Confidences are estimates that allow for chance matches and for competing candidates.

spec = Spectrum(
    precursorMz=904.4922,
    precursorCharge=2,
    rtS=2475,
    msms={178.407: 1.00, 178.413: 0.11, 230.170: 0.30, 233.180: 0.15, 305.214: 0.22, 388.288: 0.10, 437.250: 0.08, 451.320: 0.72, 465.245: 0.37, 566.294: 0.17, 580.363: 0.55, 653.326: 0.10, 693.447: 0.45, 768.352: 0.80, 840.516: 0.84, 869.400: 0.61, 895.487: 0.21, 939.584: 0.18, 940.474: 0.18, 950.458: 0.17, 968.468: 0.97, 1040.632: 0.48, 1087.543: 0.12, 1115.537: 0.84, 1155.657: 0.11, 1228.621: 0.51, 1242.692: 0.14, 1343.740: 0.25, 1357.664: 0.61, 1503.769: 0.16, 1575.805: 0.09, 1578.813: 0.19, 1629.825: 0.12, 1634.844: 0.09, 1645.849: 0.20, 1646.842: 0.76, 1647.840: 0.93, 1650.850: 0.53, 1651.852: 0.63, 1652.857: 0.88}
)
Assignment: (+304.21)-C(+57.02)TSDTVFLEK(+304.21) [99%]
PTMs: a TMTpro tag on the N-terminus, carbamidomethylation on C1 and a TMTpro tag on K10; Calculated mass: 1806.9683 Da; Mass error: +0.9 ppm; Share of listed intensity explained: 61%; Bond coverage: 9 of 9; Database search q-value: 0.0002; Source protein: Keratinocyte differentiation factor 1 (KDF1, Q8NAX2); Precursor neutral mass: 1806.970 Da
Peak assignments: {"b6": 968.47, "b7": 1115.54, "y4": 840.52, "b4": 768.35, "y1": 451.32, "b5": 869.40, "b9": 1357.66, "y2": 580.36, "b8": 1228.62, "y6": 1040.63, "y3": 693.45, "b1": 465.25, "y9": 1343.74, "whole tag": 305.21, "precursor-H2O 2+": 895.49, "a6": 940.47, "y5": 939.58, "b6-H2O": 950.46, "b2": 566.29, "y8": 1242.69, "a7": 1087.54, "y7": 1155.66, "b3": 653.33, "a1": 437.25}

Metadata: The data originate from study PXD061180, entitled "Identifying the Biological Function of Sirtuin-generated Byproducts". The sample derives from Homo sapiens. Sample conditions: strain: HCT116; material: cell lysate; extract: soluble fraction after 48-58 °C heat gradient; multiplexed treatments: water control, O-acetyl-ADP-ribose, ADP-ribose, nicotinamide, NAD, AMP (1 mM each). Digestion of the proteins employed trypsin. Instrument: Orbitrap Fusion Lumos; fragmentation: HCD.